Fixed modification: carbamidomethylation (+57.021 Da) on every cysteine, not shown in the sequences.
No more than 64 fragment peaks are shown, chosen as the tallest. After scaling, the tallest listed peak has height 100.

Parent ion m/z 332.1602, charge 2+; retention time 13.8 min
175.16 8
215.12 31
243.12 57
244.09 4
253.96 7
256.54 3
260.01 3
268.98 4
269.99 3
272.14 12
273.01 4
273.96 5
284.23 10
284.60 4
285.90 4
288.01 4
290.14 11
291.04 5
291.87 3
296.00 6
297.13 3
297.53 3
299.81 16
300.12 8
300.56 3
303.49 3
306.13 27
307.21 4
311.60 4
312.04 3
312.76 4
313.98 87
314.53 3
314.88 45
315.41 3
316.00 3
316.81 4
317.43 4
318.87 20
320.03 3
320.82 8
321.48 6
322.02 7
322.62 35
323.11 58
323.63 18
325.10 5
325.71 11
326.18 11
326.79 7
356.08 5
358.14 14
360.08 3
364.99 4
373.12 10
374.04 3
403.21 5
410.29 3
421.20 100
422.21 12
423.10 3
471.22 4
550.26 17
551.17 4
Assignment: MSSPGGK
Posterior probability: 0.65
Alternatives: none of these (0.35)
Neutral mass: 662.306 Da
Fragment assignments:
y3-H2O 243.12
b3-H2O 288.01
b3 306.13
parent-H2O++ 323.11
y4 358.14
b4 403.21

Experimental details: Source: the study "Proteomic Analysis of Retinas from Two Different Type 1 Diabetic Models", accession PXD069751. The sample originates from Mus musculus. Conditions of this sample: material: retina. Protease used: trypsin. MS/MS on Orbitrap Eclipse, fragmentation by CID. MS2 resolution: low (0.5 m/z tolerance).